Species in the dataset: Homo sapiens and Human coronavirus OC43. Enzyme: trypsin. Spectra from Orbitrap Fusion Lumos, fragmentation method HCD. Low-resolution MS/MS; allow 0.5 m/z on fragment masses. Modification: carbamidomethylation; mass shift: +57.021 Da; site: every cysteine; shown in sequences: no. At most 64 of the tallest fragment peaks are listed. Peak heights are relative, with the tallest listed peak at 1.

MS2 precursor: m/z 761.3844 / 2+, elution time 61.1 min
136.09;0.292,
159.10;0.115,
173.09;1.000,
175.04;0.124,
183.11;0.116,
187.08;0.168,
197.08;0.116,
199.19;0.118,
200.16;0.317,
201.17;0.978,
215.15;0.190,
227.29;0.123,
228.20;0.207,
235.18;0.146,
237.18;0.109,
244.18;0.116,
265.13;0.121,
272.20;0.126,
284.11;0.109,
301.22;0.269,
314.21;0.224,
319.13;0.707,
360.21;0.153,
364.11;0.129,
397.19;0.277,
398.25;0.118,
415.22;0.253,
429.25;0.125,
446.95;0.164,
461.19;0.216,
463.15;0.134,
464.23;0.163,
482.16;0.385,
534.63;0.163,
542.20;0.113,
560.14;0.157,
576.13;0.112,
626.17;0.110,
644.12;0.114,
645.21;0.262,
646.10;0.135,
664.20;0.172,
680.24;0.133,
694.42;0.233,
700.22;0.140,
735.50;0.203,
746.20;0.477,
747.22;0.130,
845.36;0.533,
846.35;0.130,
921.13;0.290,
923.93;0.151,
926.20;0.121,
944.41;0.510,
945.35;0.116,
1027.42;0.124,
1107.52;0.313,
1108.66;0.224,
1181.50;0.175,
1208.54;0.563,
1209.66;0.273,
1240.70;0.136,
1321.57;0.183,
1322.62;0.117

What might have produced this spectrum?
SIITYVVTYYHY 0.99

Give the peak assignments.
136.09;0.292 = immonium Y,
159.10;0.115 = ?,
173.09;1.000 = a2,
175.04;0.124 = ?,
183.11;0.116 = b2-H2O,
187.08;0.168 = ?,
197.08;0.116 = ?,
199.19;0.118 = ?,
200.16;0.317 = ?,
201.17;0.978 = b2,
215.15;0.190 = ?,
227.29;0.123 = ?,
228.20;0.207 = ?,
235.18;0.146 = ?,
237.18;0.109 = ?,
244.18;0.116 = ?,
265.13;0.121 = ?,
272.20;0.126 = ?,
284.11;0.109 = ?,
301.22;0.269 = ?,
314.21;0.224 = b3,
319.13;0.707 = y2,
360.21;0.153 = ?,
364.11;0.129 = ?,
397.19;0.277 = b4-H2O,
398.25;0.118 = ?,
415.22;0.253 = b4,
429.25;0.125 = ?,
446.95;0.164 = ?,
461.19;0.216 = ?,
463.15;0.134 = ?,
464.23;0.163 = ?,
482.16;0.385 = y3,
534.63;0.163 = ?,
542.20;0.113 = ?,
560.14;0.157 = ?,
576.13;0.112 = ?,
626.17;0.110 = ?,
644.12;0.114 = ?,
645.21;0.262 = y4,
646.10;0.135 = y4 13C,
664.20;0.172 = ?,
680.24;0.133 = ?,
694.42;0.233 = ?,
700.22;0.140 = ?,
735.50;0.203 = ?,
746.20;0.477 = y5,
747.22;0.130 = y5 13C,
845.36;0.533 = y6,
846.35;0.130 = y6 13C,
921.13;0.290 = ?,
923.93;0.151 = ?,
926.20;0.121 = ?,
944.41;0.510 = y7,
945.35;0.116 = y7 13C,
1027.42;0.124 = ?,
1107.52;0.313 = y8,
1108.66;0.224 = y8 13C,
1181.50;0.175 = ?,
1208.54;0.563 = y9,
1209.66;0.273 = y9 13C,
1240.70;0.136 = ?,
1321.57;0.183 = y10,
1322.62;0.117 = ?

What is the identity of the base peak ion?
At m/z 173.09: a2, corresponding to the first 2 residues (SI), charge 1+, minus CO.